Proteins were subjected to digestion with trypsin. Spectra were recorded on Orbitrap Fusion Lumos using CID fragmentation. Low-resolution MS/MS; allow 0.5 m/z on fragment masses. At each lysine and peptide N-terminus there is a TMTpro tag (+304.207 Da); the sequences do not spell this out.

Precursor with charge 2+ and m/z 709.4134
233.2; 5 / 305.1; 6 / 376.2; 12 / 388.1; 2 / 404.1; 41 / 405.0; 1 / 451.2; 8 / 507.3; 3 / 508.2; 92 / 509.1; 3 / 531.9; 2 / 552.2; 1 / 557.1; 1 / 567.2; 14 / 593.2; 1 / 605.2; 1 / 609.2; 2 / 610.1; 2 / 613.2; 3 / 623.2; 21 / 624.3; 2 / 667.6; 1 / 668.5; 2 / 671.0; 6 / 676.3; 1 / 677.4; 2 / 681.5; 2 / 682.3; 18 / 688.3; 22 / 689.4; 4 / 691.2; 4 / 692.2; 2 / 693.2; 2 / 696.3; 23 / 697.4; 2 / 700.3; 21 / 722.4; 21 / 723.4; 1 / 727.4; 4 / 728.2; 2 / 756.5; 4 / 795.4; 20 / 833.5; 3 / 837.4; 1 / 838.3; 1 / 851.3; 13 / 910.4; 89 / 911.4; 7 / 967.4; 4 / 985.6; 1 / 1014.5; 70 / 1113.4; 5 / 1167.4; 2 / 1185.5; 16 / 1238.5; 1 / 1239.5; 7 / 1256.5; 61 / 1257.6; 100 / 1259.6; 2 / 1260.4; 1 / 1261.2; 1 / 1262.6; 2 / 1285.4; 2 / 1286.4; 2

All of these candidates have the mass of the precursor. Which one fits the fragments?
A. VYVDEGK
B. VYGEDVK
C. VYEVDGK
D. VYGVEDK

Answer: C, VYEVDGK.

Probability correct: 99%
Fragment matches:
- 508.2: y2
- 910.4: b5
- 1014.5: y6
- 404.1: b1
- 696.3: b3
- 623.2: y3
- 700.3: precursor-H2O^2
- 722.4: y4
- 795.4: b4
- 567.2: b2
- 851.3: y5
- 376.2: a1
- 451.2: y1
- 911.4: b5+i
- 967.4: b6
- 509.1: y2+i
- 833.5: y5-H2O
- 697.4: b3+i
- 624.3: y3+i
- 405.0: b1+i
- 723.4: y4+i